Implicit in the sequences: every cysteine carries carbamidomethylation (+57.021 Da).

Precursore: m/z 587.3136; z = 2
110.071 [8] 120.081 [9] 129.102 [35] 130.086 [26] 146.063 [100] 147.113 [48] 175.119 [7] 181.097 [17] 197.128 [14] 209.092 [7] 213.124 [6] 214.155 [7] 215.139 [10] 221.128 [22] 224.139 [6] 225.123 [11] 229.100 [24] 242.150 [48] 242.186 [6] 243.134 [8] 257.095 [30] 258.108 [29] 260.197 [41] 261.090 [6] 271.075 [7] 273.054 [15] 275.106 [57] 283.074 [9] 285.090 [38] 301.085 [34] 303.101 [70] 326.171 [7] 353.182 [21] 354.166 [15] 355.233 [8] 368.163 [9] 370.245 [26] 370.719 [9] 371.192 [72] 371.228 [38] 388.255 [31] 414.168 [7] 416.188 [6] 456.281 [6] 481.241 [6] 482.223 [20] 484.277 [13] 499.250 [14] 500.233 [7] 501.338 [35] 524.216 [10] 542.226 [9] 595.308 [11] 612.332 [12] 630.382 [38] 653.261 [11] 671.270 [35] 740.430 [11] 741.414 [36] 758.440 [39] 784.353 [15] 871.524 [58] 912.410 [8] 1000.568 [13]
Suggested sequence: (+42.01)-MELQEIQLK
Reliability: toss-up
Other possibilities: (+42.01)-MEIQEIQLK - toss-up
Annotated peaks, assuming the first: 147.113 y1, 260.197 y2, 388.255 y3, 501.338 y4, 630.382 y5, 758.440 y6, 871.524 y7, 1000.568 y8, 303.101 b2, 416.188 b3, 129.102 y1-18, 130.086 y1-17, 242.186 y2-18, 370.245 y3-18, 371.228 y3-17, 740.430 y6-18, 741.414 y6-17, 370.719 y6-18^2+, 285.090 b2-18, 146.063 a1, 275.106 a2, 214.155 internal LQ-28, 215.139 internal EL-28, 225.123 internal EL-18, 242.150 internal LQ, 243.134 internal EL, 258.108 internal QE, 353.182 internal ELQ-18, 355.233 internal IQL, 371.192 internal ELQ, 484.277 internal LQEI, 499.250 internal QEIQ, 500.233 internal ELQE

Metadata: Organism of origin: Homo sapiens. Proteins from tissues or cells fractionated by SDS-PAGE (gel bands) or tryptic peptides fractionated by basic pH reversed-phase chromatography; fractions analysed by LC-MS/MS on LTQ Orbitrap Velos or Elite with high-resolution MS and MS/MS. Recorded for this sample: clinical group: histologically normal; time: adult; material: heart; extract: SDS-PAGE gel protein fractionation; method: gel fractionation, LTQ Orbitrap Elite; fraction: 15. Digestion: trypsin. Which fragmentation method? HCD.